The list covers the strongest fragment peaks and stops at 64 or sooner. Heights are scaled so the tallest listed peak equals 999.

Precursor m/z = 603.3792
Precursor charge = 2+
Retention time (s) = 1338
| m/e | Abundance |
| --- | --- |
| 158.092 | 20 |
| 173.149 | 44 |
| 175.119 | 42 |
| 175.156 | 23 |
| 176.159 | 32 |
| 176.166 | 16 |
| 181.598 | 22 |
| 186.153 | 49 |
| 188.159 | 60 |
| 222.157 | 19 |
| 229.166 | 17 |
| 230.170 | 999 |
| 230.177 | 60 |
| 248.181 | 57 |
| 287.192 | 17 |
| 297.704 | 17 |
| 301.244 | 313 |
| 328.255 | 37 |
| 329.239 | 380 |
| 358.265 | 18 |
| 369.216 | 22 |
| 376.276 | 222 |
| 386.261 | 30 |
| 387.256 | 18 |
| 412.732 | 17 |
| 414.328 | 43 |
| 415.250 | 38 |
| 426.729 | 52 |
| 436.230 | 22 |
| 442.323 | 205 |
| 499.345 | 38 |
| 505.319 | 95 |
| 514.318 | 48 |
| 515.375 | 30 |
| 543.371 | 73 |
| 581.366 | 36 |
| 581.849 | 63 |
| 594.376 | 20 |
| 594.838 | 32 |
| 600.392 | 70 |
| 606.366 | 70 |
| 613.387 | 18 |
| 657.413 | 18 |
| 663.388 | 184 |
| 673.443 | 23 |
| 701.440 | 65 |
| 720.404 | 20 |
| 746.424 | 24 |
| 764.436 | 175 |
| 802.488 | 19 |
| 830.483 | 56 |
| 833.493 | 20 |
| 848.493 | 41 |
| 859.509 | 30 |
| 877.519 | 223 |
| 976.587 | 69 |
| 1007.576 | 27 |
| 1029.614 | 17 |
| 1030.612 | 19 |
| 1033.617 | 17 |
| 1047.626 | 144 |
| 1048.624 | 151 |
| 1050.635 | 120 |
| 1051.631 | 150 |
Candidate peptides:
1. (tmt)-VLTGTEK(tmt) 0.99
Calculated mass: 1204.7433 Da
Precursor error: +0.5 ppm
Share of listed intensity explained: 65%
Backbone bonds with an ion: 6 of 6
Protein match: P-type phospholipid transporter (Abca1, A0A8I5ZLK5)
Position in protein: 607-613
Protein's organism: Rattus norvegicus
Precursor neutral mass: 1204.744 Da
Residues the ladder does not order: none
Matched peaks: 230.170 -> intact tag, 301.244 -> a1, 329.239 -> b1, 358.265 -> y1-18, 376.276 -> y1, 414.328 -> a2, 442.323 -> b2, 505.319 -> y2, 515.375 -> a3, 543.371 -> b3, 594.376 -> precursor-18^2, 600.392 -> b4, 606.366 -> y3, 663.388 -> y4, 673.443 -> a5, 701.440 -> b5, 746.424 -> y5-18, 764.436 -> y5, 802.488 -> a6, 830.483 -> b6, 859.509 -> y6-18, 877.519 -> y6

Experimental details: The sample derives from Rattus norvegicus. Sample conditions: material: whole brain. Digestion of the proteins employed trypsin. For these measurements the instrument was Orbitrap Fusion and fragmentation was done by HCD.